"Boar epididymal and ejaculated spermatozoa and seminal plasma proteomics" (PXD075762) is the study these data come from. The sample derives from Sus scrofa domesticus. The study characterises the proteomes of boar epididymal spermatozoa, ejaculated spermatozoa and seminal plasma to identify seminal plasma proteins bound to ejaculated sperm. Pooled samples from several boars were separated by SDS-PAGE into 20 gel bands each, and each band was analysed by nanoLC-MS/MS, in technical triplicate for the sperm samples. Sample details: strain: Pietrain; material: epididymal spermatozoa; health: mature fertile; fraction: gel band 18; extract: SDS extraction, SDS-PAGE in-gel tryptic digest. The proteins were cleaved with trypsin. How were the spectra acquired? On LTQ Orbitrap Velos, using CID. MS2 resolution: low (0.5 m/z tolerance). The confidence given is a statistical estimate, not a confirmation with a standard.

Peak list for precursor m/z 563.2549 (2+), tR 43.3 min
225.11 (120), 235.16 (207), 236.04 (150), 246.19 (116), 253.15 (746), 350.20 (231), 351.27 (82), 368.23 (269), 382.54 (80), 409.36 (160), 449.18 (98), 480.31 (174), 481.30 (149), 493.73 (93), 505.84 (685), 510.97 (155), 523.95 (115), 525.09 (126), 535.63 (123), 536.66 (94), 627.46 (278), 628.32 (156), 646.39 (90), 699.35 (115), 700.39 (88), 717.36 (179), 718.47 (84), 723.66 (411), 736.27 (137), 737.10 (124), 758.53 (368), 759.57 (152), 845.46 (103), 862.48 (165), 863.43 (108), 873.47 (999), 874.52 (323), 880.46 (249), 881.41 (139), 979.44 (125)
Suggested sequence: DHDMFAYVK [very high]
Modifications: none
Intensity explained: 73%
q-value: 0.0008
Species: Sus scrofa
Matched peaks:
225.11 (120) a2, 235.16 (207) b2-H2O, 236.04 (150) ?, 246.19 (116) y2, 253.15 (746) b2, 350.20 (231) b3-H2O, 351.27 (82) ?, 368.23 (269) b3, 382.54 (80) ?, 409.36 (160) y3, 449.18 (98) ?, 480.31 (174) y4, 481.30 (149) ?, 493.73 (93) ?, 505.84 (685) y8^2+, 510.97 (155) ?, 523.95 (115) ?, 525.09 (126) ?, 535.63 (123) ?, 536.66 (94) ?, 627.46 (278) y5, 628.32 (156) ?, 646.39 (90) b5, 699.35 (115) b6-H2O, 700.39 (88) ?, 717.36 (179) b6, 718.47 (84) b6 isotope, 723.66 (411) ?, 736.27 (137) ?, 737.10 (124) ?, 758.53 (368) y6, 759.57 (152) y6 isotope, 845.46 (103) ?, 862.48 (165) b7-H2O, 863.43 (108) b7-H2O isotope, 873.47 (999) y7, 874.52 (323) y7 isotope, 880.46 (249) b7, 881.41 (139) b7 isotope, 979.44 (125) b8